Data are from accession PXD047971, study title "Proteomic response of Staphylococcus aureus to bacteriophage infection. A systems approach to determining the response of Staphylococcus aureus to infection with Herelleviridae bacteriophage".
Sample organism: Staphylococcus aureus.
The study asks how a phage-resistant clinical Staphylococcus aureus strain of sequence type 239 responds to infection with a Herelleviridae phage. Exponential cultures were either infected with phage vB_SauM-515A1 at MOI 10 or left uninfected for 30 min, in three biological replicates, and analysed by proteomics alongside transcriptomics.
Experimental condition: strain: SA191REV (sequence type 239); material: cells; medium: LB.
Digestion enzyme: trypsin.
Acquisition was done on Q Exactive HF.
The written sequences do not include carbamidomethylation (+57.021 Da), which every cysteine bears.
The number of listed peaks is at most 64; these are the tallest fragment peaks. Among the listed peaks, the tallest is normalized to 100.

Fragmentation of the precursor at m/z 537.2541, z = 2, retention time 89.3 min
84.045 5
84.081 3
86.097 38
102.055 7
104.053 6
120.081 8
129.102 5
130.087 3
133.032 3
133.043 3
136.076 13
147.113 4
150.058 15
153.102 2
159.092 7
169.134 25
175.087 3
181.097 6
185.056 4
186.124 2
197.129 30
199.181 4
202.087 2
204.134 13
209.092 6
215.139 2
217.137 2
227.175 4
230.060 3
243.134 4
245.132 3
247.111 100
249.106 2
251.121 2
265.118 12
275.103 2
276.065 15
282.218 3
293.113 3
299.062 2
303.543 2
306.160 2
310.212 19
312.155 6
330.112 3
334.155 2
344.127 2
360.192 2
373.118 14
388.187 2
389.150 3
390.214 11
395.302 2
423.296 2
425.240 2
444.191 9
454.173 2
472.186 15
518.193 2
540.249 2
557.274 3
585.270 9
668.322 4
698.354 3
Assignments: 247.111: y2, 86.097: imm. L/I, 197.129: PV internal, 169.134: PV-CO internal, 310.212: PVI internal, 472.186: b4, 150.058: y1, 276.065: b2, 373.118: b3, 444.191: a4, 585.270: b5, 102.055: imm. E, 312.155: DPV internal, 104.053: imm. M, 84.045: imm. E-H2O, 227.175: IL internal, 199.181: IL-CO internal, 243.134: LE internal, 133.043: a1, 557.274: a5, 698.354: b6, 423.296: PVIL internal, 425.240: DPVI internal, 454.173: b4-H2O, 215.139: LE-CO internal
Proposed peptides:
1) CDPVILEPM - 99%
Modifications: only the fixed ones; Elemental formula: C46H76N10O15S2; Calculated mass: 1072.4933 Da; Precursor error: +0.3 ppm; Explained intensity: 69%; Bond coverage: 7 of 8